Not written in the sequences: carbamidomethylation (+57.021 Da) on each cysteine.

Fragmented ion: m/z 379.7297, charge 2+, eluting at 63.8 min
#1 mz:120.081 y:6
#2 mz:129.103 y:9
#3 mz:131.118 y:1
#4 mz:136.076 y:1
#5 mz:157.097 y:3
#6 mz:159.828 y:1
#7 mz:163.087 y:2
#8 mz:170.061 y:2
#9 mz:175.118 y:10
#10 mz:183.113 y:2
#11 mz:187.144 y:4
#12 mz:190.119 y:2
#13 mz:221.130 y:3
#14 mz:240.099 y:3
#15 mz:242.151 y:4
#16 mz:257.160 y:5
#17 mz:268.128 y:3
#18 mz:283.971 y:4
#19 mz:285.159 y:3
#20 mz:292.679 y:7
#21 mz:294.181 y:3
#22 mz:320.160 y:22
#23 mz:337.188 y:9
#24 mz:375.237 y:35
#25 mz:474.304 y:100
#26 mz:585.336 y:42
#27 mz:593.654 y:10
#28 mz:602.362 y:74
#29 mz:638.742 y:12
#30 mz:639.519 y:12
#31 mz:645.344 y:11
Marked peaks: 474.304 y4, 602.362 y5, 585.336 y5-NH3, 375.237 y3, 175.118 y1, 129.103 a2, 292.679 y5-H2O++, 257.160 a3, 285.159 b3, 157.097 b2, 268.128 b3-NH3
Peptide: GVQVSLR
Reliability: 95%
Also possible: none
Monoisotopic mass: 757.4446 Da
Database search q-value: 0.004
Measured neutral mass: 757.445 Da
Termini: one end was not made by the enzyme

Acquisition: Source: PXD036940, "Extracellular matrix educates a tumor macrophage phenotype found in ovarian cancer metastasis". The sample derives from Homo sapiens. Sample details: clinical group: ovarian cancer metastasis; extract: ECM enrichment, urea solubilization, trypsin digest. enzyme=trypsin. The spectra were recorded on Q Exactive.